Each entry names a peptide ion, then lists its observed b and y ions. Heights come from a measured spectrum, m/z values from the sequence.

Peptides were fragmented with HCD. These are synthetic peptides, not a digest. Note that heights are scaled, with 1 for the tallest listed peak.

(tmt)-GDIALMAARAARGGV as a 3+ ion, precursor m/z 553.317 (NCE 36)
118.086[0.10] y1
175.108[0.07] y2
232.129[0.03] y3
287.192[0.02] b1
343.706[0.02] y7^2
379.225[0.03] y8^2
388.230[0.02] y4
402.219[0.36] b2
414.744[0.05] y9^2
459.267[0.11] y5
480.264[0.04] y10^2
515.303[0.35] b3
530.305[0.29] y6
536.806[0.03] y11^2
564.823[0.15] b9^2
572.324[0.07] y12^2
586.340[1.00] b4
600.342[0.03] b10^2
628.866[0.44] y13^2
635.861[0.08] b11^2
686.380[0.08] y14^2
699.424[0.78] b5
830.464[0.14] b6
901.501[0.05] b7
972.539[0.02] b8

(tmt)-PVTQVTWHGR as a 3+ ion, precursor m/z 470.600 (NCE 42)
175.119[0.42] y1
185.103[0.15] y3^2
232.140[0.38] y2
278.143[0.02] y4^2
327.223[0.08] b1
328.667[0.02] y5^2
369.199[0.61] y3
426.291[1.00] b2
527.339[0.60] b3
555.279[0.39] y4
655.398[0.49] b4
656.326[0.42] y5
754.466[0.07] b5
755.395[0.12] y6
855.514[0.02] b6
883.453[0.01] y7
984.501[0.01] y8

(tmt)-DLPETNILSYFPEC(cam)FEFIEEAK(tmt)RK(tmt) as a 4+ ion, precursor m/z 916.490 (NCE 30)
345.197[0.01] b1
376.276[0.01] y1
458.281[0.09] b2
684.377[0.11] b4
714.387[0.29] y13^3
739.958[0.03] y8^2
763.410[0.13] y14^3
785.424[0.06] b5
804.480[0.02] y9^2
817.764[0.03] y15^3
846.775[0.03] y16^3
878.014[0.03] y10^2
884.470[0.02] y17^3
899.467[0.40] b6
958.029[0.06] y11^2
1012.551[0.14] b7
1022.551[0.06] y12^2
1071.077[1.00] y13^2
1125.635[0.05] b8
1144.611[0.26] y14^2
1212.667[0.03] b9
1226.143[0.12] y15^2
1269.659[0.25] y16^2
1326.201[0.11] y17^2
1375.731[0.02] b10
1522.799[0.02] b11

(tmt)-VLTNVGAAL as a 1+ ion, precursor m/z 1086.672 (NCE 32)
329.239[0.59] b1
442.323[0.57] b2
543.370[0.47] b3
657.413[1.00] b4
756.482[0.67] b5
813.503[0.51] b6
884.540[0.54] b7
955.577[0.39] b8

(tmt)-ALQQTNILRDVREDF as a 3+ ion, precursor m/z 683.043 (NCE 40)
166.086[0.28] y1
281.113[0.10] y2
301.207[0.54] b1
410.156[0.02] y3
414.291[0.85] b2
525.272[0.02] y8^2
542.350[0.83] b3
566.257[0.06] y4
665.325[1.00] y5
670.409[0.36] b4
689.360[0.02] y11^2
691.901[0.84] b10^2
741.435[0.07] b11^2
771.456[0.12] b5
780.352[0.15] y6
817.418[0.04] y13^2
873.960[0.11] y14^2
885.499[0.30] b6
1111.667[0.03] b8

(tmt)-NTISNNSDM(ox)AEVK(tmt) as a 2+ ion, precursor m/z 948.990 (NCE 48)
344.213[1.00] b1
376.276[0.60] y1
445.261[0.89] b2
475.344[0.29] y2
558.345[0.29] b3
604.387[0.09] y3
645.377[0.16] b4
675.424[0.10] y4
759.420[0.11] b5
873.463[0.07] b6
960.495[0.03] b7
1075.522[0.06] b8

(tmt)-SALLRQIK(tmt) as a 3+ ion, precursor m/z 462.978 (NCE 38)
317.202[0.11] b1
376.276[1.00] y1
385.758[0.40] b5^2
387.263[0.07] y4^2
388.239[0.49] b2
443.805[0.05] y5^2
449.787[0.16] b6^2
489.360[0.46] y2
500.347[0.07] y6^2
501.323[0.98] b3
506.329[0.09] b7^2
535.866[0.12] y7^2
614.407[0.32] b4
617.418[0.96] y3
770.509[0.04] b5

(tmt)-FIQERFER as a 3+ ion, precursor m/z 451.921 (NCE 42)
175.119[0.92] y1
226.119[0.09] y3^2
304.162[0.25] y2
368.690[0.02] y5^2
377.239[1.00] b1
432.720[0.04] y6^2
451.230[0.34] y3
452.266[0.34] b5^2
489.262[0.12] y7^2
490.323[0.37] b2
525.800[0.01] b6^2
607.331[0.01] y4
618.381[0.11] b3
747.424[0.05] b4

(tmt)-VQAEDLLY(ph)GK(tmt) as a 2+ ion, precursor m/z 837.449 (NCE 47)
329.239[1.00] b1
376.276[0.30] y1
433.297[0.36] y2
457.297[0.70] b2
528.334[0.17] b3
657.377[0.14] b4
676.327[0.09] y3
772.404[0.67] b5
789.411[0.05] y4
885.488[0.12] b6
902.495[0.03] y5
998.572[0.03] b7
1017.522[0.01] y6

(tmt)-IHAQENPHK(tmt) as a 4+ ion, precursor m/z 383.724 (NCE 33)
240.660[0.47] b2^2
257.171[0.32] y2^2
276.179[0.07] b3^2
305.697[0.41] y3^2
340.208[0.25] b4^2
343.254[0.56] b1
362.719[0.04] y4^2
376.276[1.00] y1
397.214[0.05] y8^3
404.729[0.33] b5^2
427.240[0.09] y5^2
461.751[0.44] b6^2
480.313[0.38] b2
491.269[0.04] y6^2
510.277[0.03] b7^2
513.335[0.31] y2
526.788[0.13] y7^2
551.350[0.16] b3
610.387[0.22] y3

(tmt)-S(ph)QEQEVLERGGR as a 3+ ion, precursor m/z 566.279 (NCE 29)
175.119[0.15] y1
223.135[0.55] y4^2
287.656[0.07] y5^2
289.162[0.13] y3
344.198[0.10] y6^2
393.733[1.00] y7^2
397.169[0.22] b1
445.263[0.05] y4
458.254[0.11] y8^2
522.283[0.58] y9^2
574.306[0.10] y5
586.805[0.19] y10^2
650.834[0.51] y11^2
654.270[0.25] b3
687.390[0.08] y6
704.837[0.07] b9^2
761.859[0.09] b11^2
782.328[0.12] b4
911.371[0.32] b5
1010.439[0.06] b6
1252.566[0.05] b8

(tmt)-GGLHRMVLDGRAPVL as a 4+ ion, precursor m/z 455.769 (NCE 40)
132.102[0.36] y1
231.170[0.04] y2
250.824[0.09] b5^3
278.184[0.01] y5^2
287.192[0.03] b1
294.504[0.03] b6^3
297.682[0.04] b4^2
327.527[0.02] b7^3
344.213[0.08] b2
375.732[0.23] b5^2
403.564[0.05] b9^3
422.571[0.02] b10^3
441.253[0.12] b6^2
455.259[0.05] y12^3
457.297[0.17] b3
474.605[1.00] b11^3
490.787[0.18] b7^2
498.284[0.06] b12^3
530.635[0.07] b13^3
547.329[0.07] b8^2
594.356[0.06] b4
604.842[0.43] b9^2
633.353[0.17] b10^2
682.385[0.04] y12^2
727.410[0.04] y7
795.448[0.02] b13^2